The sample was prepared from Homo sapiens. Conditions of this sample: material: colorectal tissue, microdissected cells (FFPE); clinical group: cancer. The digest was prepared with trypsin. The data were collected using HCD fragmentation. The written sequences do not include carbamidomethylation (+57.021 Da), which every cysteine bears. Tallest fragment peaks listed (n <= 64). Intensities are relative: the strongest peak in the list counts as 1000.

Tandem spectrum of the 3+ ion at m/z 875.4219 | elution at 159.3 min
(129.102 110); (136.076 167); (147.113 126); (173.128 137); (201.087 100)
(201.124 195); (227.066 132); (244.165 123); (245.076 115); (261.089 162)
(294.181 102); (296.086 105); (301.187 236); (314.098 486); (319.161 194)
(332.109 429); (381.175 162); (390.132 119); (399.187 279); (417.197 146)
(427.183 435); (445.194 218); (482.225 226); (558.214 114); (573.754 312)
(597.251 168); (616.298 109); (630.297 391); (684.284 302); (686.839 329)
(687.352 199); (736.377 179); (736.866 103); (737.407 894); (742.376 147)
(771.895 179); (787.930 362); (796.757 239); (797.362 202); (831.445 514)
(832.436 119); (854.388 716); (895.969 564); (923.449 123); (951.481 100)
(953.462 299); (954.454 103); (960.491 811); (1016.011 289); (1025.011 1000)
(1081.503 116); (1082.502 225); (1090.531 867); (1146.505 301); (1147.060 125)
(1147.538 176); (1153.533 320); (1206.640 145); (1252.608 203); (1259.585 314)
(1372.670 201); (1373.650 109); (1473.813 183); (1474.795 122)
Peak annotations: 147.11 is y1 | 244.17 is y2 | 301.19 is y3 | 1206.64 is y11 | 1473.81 is y14 | 737.41 is y14++ | 787.93 is y15++ | 831.45 is y16++ | 895.97 is y17++ | 960.49 is y18++ | 1025.01 is y19++ | 1090.53 is y20++ | 245.08 is b2 | 332.11 is b3 | 445.19 is b4 | 129.10 is y1-H2O | 951.48 is y18-H2O++ | 1016.01 is y19-H2O++ | 227.07 is b2-H2O | 314.10 is b3-H2O | 427.18 is b4-H2O | 1153.53 is b21-H2O++ | 417.20 is a4 | 173.13 is int SI-CO | 201.12 is int SI | 261.09 is int ME | 390.13 is int MEE | 136.08 is Y immonium
Suggested sequence: EDSIMEEESTPAVSDYSRIALGPK, 99%
Elemental formula: C111H178N28O43S
Bond coverage: 13 of 23
Residues the ladder does not order: E1-D2, P11-V13, S14-L21